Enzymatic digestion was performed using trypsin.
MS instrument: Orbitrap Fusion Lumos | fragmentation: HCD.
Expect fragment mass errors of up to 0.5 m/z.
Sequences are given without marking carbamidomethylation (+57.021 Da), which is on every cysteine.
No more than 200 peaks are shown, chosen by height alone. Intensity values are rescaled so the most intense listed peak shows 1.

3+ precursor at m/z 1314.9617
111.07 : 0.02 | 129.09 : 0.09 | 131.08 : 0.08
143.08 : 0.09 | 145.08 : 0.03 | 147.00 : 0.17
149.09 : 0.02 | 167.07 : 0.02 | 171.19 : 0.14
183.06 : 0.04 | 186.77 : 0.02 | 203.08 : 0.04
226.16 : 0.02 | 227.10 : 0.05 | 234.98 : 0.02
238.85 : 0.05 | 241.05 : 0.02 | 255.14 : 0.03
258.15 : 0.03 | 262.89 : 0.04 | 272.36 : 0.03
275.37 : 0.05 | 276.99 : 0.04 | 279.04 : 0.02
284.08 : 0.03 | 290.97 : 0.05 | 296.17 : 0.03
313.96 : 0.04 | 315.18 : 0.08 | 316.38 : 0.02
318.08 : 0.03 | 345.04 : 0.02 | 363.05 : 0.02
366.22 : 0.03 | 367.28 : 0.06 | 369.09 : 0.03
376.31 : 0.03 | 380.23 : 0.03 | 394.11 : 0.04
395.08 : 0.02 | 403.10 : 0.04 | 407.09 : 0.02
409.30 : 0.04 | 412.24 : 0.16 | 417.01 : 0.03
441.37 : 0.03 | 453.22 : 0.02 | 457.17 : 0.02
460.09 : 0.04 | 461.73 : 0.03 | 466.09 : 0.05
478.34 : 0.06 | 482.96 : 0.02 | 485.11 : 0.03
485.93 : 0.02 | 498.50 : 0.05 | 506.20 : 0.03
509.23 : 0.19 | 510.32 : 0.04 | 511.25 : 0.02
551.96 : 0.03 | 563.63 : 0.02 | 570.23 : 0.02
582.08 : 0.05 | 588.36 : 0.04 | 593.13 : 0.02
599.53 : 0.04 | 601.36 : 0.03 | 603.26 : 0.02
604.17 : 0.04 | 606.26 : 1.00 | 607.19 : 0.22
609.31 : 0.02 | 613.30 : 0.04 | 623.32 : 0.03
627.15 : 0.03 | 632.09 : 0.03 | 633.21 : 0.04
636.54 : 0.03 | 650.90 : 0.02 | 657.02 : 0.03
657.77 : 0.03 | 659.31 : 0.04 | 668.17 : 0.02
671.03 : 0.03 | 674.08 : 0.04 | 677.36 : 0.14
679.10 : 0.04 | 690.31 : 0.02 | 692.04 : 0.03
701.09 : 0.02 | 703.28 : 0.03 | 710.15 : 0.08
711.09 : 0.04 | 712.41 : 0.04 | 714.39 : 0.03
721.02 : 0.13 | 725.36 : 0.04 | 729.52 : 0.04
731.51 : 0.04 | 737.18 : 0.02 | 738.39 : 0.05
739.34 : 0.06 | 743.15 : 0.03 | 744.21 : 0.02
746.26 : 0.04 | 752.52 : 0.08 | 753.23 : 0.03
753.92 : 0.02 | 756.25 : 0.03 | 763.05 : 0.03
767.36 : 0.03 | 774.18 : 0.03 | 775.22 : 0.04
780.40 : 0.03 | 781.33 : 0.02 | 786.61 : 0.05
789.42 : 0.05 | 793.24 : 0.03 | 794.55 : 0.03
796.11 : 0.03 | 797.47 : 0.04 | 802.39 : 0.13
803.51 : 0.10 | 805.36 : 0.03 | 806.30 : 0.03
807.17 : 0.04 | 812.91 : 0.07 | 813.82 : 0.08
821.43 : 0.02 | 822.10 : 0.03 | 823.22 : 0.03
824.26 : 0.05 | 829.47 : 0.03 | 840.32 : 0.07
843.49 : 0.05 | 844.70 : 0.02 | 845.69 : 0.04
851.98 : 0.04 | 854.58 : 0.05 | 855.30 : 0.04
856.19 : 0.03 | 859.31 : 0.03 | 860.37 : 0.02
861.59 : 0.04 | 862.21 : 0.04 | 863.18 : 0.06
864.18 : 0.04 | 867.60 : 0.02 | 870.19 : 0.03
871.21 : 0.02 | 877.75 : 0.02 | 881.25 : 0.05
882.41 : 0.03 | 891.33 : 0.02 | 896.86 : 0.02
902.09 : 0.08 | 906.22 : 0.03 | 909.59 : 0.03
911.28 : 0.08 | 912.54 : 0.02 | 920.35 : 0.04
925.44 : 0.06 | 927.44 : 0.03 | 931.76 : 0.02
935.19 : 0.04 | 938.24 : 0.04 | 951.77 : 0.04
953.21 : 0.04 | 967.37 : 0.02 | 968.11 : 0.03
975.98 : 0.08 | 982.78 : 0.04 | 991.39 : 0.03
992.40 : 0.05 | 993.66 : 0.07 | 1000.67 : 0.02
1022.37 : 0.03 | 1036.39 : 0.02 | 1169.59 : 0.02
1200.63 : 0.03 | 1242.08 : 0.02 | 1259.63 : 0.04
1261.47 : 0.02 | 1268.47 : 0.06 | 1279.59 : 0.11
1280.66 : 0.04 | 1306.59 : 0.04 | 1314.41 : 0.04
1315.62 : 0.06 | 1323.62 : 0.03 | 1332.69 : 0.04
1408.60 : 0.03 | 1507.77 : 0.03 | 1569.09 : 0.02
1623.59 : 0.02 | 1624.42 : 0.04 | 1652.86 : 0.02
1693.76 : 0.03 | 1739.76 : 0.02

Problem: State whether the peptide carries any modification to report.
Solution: No modification to report.

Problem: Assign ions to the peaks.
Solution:
147.00  y1 +K
315.18  y3 +PA
412.24  y4 +P
509.23  y5 +P
606.26  y6 +P
677.36  y7 +A
840.32  y8 +Y
911.28  y9 +A
1279.59  y13
1408.60  y14 +E
1693.76  y16 +WV
171.19  b2 +GL
623.32  b6
881.25  b8 +EE
1739.76  b15
129.09  y1-H2O
143.08  a2
510.32  y5 13C
607.19  y6 13C
882.41  b8 13C

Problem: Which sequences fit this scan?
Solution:
- GLEPPEEEKNPYKEVYTDMWVEPEAAAYAPPPPAK | confident, 99%

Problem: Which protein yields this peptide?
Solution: DNA (cytosine-5)-methyltransferase 3A (Dnmt3a, O88508), residues 417 to 451.

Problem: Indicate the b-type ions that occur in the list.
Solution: b2, b6, b8 and b15.